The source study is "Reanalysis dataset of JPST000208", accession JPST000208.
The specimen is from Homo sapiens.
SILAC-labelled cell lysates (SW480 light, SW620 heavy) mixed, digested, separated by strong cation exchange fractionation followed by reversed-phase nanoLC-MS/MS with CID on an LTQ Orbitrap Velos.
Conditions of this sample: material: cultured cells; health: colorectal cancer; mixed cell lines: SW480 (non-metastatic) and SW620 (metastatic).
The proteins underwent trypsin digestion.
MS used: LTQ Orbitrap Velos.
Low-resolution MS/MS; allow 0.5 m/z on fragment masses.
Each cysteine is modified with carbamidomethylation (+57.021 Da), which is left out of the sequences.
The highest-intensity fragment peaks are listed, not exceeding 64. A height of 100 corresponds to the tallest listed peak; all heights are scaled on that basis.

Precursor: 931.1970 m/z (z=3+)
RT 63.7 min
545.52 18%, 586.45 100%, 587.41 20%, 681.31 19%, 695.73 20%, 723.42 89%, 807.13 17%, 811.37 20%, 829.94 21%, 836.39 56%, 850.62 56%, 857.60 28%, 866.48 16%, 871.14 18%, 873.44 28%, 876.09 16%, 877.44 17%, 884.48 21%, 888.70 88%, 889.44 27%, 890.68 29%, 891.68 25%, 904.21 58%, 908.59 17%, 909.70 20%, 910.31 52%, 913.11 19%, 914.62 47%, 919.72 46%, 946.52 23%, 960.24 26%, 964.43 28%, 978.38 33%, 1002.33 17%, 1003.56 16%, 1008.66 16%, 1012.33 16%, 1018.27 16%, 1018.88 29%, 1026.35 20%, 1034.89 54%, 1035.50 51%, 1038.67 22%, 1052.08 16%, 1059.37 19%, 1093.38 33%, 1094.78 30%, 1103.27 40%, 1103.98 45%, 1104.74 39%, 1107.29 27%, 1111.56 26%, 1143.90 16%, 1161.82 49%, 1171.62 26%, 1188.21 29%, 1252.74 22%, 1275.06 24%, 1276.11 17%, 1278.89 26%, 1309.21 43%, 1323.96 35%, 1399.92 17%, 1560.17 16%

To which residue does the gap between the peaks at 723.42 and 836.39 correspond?
The difference is 112.97, which corresponds to leucine or isoleucine (L/I), residue mass 113.08.

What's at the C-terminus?
R, arginine.

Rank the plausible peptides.
KNIDVWKKWTTLNSLQLHGLQLR
Certainty: near certain
Other possibilities: n/a

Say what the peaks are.
586.45 y5, 587.41 y5 13C, 723.42 y6, 836.39 y7, 850.62 y21^3, 866.48 b7-18, 873.44 b22^3, 884.48 b7, 888.70 y22^3, 890.68 y15^2, 914.62 b15^2, 946.52 y8-18, 964.43 y8, 978.38 b16^2, 1018.88 y17^2, 1034.89 b17^2, 1094.78 b18-18^2, 1103.98 b18^2, 1111.56 y18^2, 1252.74 b21^2, 1275.06 y21^2, 1309.21 b22^2